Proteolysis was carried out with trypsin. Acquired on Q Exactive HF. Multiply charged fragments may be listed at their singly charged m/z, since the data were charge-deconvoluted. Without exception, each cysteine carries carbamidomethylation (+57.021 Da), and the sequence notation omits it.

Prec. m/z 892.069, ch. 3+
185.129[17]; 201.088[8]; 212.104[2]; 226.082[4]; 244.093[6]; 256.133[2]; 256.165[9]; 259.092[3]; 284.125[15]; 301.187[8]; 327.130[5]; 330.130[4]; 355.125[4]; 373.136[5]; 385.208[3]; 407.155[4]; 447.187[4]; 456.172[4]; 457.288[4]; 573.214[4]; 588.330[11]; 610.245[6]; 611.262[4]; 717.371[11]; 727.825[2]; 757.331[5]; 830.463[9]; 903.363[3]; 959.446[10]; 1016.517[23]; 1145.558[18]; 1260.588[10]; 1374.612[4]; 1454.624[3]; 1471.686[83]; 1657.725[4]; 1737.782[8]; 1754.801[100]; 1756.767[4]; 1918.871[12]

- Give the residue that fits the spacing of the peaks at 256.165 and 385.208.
  The spacing comes out at 129.043. That corresponds to glutamate (E), residue mass 129.043.

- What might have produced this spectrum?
  ALAEENEYPGEPNDEGEIEMRPGK - secure

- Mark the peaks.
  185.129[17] [b2]; 201.088[8] [AE internal]; 212.104[2] [PN internal]; 226.082[4] [EN-H2O internal]; 244.093[6] [EN internal]; 256.133[2] [?]; 256.165[9] [b3]; 259.092[3] [EE internal]; 284.125[15] [PGE internal]; 301.187[8] [y3]; 327.130[5] [PND internal]; 330.130[4] [AEE internal]; 355.125[4] [EEN-H2O internal]; 373.136[5] [EEN internal]; 385.208[3] [b4]; 407.155[4] [NEY internal]; 447.187[4] [EYPG internal]; 456.172[4] [EPND internal]; 457.288[4] [y4]; 573.214[4] [?]; 588.330[11] [y5]; 610.245[6] [PGEPND internal]; 611.262[4] [b6-NH3]; 717.371[11] [y6]; 727.825[2] [y13-NH3^2+]; 757.331[5] [b7]; 830.463[9] [y7]; 903.363[3] [b8-NH3]; 959.446[10] [y17^2+]; 1016.517[23] [y9]; 1145.558[18] [y10]; 1260.588[10] [y11]; 1374.612[4] [?]; 1454.624[3] [?]; 1471.686[83] [y13]; 1657.725[4] [?]; 1737.782[8] [y16-NH3]; 1754.801[100] [y16]; 1756.767[4] [?]; 1918.871[12] [?]

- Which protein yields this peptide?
  quinol--cytochrome-c reductase (BJF96_g4743, A0A2J8EBX3), residues 133 to 156.

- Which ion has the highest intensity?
  m/z 1754.801 represents y16, namely the last 16 residues (PGEPNDEGEIEMRPGK), charge 1+.

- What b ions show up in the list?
  b2, b3, b4 and b7.